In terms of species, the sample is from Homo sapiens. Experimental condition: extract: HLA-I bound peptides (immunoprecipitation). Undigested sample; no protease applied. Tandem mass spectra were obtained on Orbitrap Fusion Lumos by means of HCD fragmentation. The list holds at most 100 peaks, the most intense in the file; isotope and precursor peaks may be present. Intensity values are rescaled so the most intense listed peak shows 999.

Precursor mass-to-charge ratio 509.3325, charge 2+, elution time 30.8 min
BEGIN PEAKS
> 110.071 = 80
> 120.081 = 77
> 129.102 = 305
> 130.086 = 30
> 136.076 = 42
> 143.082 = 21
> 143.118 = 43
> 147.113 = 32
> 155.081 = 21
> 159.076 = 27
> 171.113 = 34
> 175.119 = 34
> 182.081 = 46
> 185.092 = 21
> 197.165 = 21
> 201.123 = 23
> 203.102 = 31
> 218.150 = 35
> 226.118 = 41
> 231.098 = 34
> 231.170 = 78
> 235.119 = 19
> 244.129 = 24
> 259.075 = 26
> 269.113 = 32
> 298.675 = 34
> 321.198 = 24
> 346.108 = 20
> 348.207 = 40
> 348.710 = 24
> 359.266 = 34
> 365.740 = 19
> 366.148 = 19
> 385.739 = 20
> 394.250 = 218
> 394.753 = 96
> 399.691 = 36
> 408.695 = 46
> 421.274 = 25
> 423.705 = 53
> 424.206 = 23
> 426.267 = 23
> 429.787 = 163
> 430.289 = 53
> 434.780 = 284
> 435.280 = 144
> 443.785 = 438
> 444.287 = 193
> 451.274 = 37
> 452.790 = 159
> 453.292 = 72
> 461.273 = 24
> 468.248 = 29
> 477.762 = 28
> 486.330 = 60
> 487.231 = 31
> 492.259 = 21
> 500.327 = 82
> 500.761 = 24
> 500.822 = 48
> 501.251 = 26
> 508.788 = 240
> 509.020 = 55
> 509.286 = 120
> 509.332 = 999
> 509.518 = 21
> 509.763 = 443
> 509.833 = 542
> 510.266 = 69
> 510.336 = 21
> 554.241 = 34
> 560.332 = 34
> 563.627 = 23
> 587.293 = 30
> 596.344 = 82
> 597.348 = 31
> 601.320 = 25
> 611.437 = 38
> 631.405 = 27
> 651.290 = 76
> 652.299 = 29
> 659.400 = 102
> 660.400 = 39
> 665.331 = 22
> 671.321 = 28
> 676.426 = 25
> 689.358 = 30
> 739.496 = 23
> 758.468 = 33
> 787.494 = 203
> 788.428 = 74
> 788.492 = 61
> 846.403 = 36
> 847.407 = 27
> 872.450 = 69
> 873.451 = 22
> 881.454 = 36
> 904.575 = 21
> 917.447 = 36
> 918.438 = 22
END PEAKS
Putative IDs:
1. FQRKVKVI (0.90)
Modifications: none
Formula: C48H84N14O10
Calculated monoisotopic mass: 1016.6495 Da
Share of listed intensity explained: 49%
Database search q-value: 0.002
Protein: Receptor-type tyrosine-protein phosphatase C (PTPRC, P08575)
Residues: 1051-1058
Order not shown by the fragments: F1-K4
What each peak is:
120.081 Imm-F
231.170 y2
321.198 b5-H2O(2+)
359.266 y3
385.739 b6-NH3(2+)
394.250 b6(2+)
394.753 b6(2+) iso1
434.780 b7-H2O(2+)
435.280 b7-H2O(2+) iso1
443.785 b7(2+)
444.287 b7(2+) iso1
500.327 parent-H2O(2+)
500.822 parent-NH3(2+)
509.332 parent(2+)
509.833 parent(2+) iso1
510.336 parent(2+) iso2
560.332 b4
631.405 a5
659.400 b5
660.400 b5 iso1
787.494 b6
788.492 b6 iso1